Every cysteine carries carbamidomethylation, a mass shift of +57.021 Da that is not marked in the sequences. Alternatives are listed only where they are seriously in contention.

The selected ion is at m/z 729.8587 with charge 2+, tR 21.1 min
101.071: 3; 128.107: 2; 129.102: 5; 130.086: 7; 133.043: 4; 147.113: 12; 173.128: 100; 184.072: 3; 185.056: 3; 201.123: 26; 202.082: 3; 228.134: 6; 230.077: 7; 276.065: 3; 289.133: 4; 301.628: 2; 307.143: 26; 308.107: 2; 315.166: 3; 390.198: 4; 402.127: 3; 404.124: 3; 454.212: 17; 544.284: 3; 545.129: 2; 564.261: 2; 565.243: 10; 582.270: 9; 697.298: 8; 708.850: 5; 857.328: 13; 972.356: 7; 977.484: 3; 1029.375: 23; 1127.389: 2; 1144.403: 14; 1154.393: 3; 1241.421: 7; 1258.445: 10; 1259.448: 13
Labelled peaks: 544.284 = y6; 101.071 = a2; 977.484 = y11
What it could be: {"GAQGPAGATGFP[+15.9949]GAAGR": "doubtful, 35%", "FKNLGNSLMFCK": "doubtful, 15%", "anything else": "tentative, 50%"}
Measured neutral mass: 1457.703 Da

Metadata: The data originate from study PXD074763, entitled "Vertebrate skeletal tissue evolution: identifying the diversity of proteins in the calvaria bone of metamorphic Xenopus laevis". Taxon: Xenopus laevis. Sample conditions: material: calvaria bone (frontoparietal); time: stage NF60 (metamorphic tadpole). Protease for the digest: trypsin. The spectra come from Q Exactive HF-X, and fragmentation was by HCD.